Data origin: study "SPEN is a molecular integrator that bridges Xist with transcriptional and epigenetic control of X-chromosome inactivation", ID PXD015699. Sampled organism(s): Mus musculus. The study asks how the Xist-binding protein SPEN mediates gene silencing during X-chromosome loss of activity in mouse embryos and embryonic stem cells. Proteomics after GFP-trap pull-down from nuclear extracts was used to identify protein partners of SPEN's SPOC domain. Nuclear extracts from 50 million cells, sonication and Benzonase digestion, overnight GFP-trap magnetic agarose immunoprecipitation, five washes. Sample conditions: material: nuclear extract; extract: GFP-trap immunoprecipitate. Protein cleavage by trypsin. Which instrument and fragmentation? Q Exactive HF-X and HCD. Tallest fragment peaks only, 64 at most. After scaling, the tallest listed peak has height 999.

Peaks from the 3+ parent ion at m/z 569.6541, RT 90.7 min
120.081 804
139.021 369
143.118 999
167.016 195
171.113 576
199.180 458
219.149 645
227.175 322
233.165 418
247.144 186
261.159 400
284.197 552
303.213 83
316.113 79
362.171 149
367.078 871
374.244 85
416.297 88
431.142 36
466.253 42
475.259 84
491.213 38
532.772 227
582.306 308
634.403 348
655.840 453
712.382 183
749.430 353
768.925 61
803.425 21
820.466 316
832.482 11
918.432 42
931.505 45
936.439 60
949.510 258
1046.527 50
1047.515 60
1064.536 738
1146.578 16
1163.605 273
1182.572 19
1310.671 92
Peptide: GLLLFVDEADAFLRK
Confidence in the match: 99%
Competing matches: n/a
Modified residues: none | Precursor mass error: +0.1 ppm | Share of listed intensity explained: 86% | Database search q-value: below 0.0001 | Protein: ATPase family AAA domain-containing protein 3A (Atad3a, Q925I1) | Residues: 404-418 | Organism: Mus musculus | Neutral mass: 1705.940 Da
Explained peaks: y2 303.21, y3 416.30, y5 634.40, y6 749.43, y7 820.47, y8 949.51, y8^2+ 475.26, y9 1064.54, y9^2+ 532.77, y10 1163.61, y10^2+ 582.31, y11 1310.67, y11^2+ 655.84, y12^2+ 712.38, y13^2+ 768.93, b2 171.11, b3 284.20, y8-18 931.51, y8-18^2+ 466.25, y9-18 1046.53, y9-17 1047.52, y10-17 1146.58, a2 143.12, int LL-28 199.18, int FV-28 219.15, int LL 227.18, int LF-28 233.17, int FV 247.14, int LF 261.16, int DEA 316.11, int FVD 362.17, int LLF 374.24, int DEAD 431.14, int FVDE 491.21, immonium F 120.08